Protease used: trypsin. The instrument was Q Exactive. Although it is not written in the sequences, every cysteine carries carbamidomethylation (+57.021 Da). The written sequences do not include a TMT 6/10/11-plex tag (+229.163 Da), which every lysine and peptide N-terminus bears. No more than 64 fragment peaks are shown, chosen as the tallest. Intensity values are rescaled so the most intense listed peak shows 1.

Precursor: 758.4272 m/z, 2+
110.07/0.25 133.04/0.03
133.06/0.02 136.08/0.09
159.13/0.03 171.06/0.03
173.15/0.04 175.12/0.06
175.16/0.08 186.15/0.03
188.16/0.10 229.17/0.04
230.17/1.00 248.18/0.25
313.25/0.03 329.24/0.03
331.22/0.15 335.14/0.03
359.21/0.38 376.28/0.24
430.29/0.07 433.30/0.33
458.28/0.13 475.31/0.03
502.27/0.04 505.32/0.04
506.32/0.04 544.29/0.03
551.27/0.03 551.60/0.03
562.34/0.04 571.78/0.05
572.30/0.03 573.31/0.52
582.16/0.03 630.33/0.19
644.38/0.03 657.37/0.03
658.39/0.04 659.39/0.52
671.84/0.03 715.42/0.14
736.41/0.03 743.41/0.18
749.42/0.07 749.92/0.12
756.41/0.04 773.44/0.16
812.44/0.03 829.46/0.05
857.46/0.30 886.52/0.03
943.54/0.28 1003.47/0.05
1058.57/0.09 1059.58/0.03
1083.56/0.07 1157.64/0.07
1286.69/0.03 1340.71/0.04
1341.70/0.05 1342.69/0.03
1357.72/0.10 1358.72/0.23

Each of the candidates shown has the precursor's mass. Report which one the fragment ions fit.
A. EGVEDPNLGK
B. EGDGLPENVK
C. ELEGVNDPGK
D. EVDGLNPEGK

EVDGLNPEGK (D).

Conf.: 99%
Peak labels: {"376.28": "y1", "433.30": "y2", "562.34": "y3", "659.39": "y4", "773.44": "y5", "886.52": "y6", "943.54": "y7", "1058.57": "y8", "1157.64": "y9", "359.21": "b1", "458.28": "b2", "573.31": "b3", "630.33": "b4", "743.41": "b5", "857.46": "b6", "1083.56": "b8", "756.41": "y5-NH3", "331.22": "a1", "430.29": "a2", "715.42": "a5", "829.46": "a6", "749.42": "precursor-H2O++", "749.92": "precursor-NH3++", "230.17": "cleaved tag"}